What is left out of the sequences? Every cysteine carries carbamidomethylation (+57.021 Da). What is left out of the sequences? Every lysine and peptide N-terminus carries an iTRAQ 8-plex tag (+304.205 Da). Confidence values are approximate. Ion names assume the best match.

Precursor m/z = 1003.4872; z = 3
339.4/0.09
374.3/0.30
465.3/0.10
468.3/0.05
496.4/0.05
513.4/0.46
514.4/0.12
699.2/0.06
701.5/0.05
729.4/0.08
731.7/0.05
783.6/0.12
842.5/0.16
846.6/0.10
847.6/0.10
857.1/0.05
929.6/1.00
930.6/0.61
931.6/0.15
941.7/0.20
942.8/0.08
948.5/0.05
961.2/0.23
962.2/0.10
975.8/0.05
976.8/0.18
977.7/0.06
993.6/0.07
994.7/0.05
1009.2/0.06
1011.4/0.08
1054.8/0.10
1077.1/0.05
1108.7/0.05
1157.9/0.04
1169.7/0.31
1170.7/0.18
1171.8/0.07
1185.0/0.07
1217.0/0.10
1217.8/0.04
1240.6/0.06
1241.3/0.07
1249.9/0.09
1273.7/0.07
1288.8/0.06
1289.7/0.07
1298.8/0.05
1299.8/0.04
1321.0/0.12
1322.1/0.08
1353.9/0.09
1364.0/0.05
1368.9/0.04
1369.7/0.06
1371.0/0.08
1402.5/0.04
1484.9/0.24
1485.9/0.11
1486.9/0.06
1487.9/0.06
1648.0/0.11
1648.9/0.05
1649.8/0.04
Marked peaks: 465.3 b1, 496.4 y4-NH3, 513.4 y4, 514.4 y4 isotope, 701.5 a3, 729.4 b3, 842.5 b4, 846.6 y7, 941.7 b5, 942.8 b5 isotope, 993.6 y8, 994.7 y8 isotope, 1054.8 b6, 1108.7 y9, 1169.7 b7, 1170.7 b7 isotope, 1298.8 b8, 1299.8 b8 isotope, 1369.7 b9, 1484.9 b10, 1485.9 b10 isotope
Likeliest peptide: CTYLVLDEADRM(+15.99)LDM(+15.99)GFEPQIR
Chance of being right: 99%
Close rivals: none in contention
Molecular formula: C122[13C]7H206N33[15N]O42S3 | Precursor mass error: +0.0 ppm | Protein: RNA helicase (Ddx17, A6HSS3) | Observed mass: 3007.440 Da | Order taken from the database: T2-Y3, R11-L13, G16-E18, P19-R22

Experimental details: The sample comes from Rattus rattus. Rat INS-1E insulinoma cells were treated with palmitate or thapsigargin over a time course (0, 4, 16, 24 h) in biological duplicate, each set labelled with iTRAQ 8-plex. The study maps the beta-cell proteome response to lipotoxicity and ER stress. Proteins digested, iTRAQ 8-plex labelled, pooled, fractionated by liquid chromatography (fractions each run separately), analysed by LC-MS/MS on LTQ Orbitrap Velos. Recorded for this sample: material: INS-1E insulinoma cells; strain: INS-1E. Proteolysis was carried out with trypsin. Precursors were fragmented using CID; instrument: LTQ Orbitrap Velos. Fragments were measured at unit resolution, so match them within 0.5 m/z.